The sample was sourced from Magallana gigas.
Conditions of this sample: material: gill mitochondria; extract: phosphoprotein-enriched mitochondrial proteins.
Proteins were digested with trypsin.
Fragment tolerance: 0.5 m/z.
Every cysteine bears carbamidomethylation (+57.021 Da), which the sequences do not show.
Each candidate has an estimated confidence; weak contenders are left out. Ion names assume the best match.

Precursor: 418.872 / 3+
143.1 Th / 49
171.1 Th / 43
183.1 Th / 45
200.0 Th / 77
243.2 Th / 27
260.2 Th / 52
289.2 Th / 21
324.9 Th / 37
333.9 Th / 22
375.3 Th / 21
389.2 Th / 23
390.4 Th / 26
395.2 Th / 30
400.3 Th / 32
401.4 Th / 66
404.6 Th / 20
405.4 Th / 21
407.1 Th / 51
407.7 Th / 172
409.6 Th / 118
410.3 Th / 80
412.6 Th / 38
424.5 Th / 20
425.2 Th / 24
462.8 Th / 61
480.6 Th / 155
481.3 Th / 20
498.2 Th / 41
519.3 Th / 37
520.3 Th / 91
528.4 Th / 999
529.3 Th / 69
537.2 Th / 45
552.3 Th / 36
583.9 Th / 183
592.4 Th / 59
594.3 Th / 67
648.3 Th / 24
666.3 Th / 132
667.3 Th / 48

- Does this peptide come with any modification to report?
  No, nothing to report.

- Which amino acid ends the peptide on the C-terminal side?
  That is lysine (K).

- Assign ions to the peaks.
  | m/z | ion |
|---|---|
| 183.1 | b_2-NH3 |
| 200.0 | b_2 |
| 260.2 | y_2 |
| 389.2 | y_3 |
| 405.4 | y_6++ |
| 462.8 | y_7++ |
| 498.2 | b_8++ |
| 528.4 | y_8++ |
| 552.3 | y_4 |
| 592.4 | y_9++ |

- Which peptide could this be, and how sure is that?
  AQMDKEYELK, 99%